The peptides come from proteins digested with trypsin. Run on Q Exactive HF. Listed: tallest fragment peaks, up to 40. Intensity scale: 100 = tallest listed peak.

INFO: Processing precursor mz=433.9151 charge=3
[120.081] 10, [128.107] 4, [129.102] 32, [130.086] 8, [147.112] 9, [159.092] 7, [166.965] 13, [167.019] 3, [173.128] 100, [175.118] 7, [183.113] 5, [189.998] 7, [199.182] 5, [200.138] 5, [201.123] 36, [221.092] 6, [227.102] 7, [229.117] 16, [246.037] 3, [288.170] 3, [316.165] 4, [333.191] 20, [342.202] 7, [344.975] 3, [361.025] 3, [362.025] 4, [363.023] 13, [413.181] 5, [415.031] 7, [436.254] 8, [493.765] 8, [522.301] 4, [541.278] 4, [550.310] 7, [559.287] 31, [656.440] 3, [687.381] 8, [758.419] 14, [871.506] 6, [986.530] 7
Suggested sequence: SLLDLAKPEWK (almost certain)
Modifications: none; Calculated mass: 1298.7234 Da; Precursor error: +0.0 ppm; Backbone bonds with an ion: 8 of 10; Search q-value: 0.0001
Fragment ions: [(129.102, "y1-H2O"), (130.086, "y1-NH3"), (147.112, "y1"), (159.092, "immonium W"), (173.128, "a2"), (183.113, "b2-H2O"), (200.138, "internal AK"), (201.123, "b2"), (227.102, "internal PE"), (229.117, "internal LD"), (316.165, "y2-NH3"), (333.191, "y2"), (342.202, "internal LLD"), (413.181, "internal PEW"), (436.254, "y7++"), (493.765, "y8++"), (541.278, "y4-H2O"), (550.310, "y9++"), (559.287, "y4"), (687.381, "y5"), (758.419, "y6"), (871.506, "y7"), (986.530, "y8")]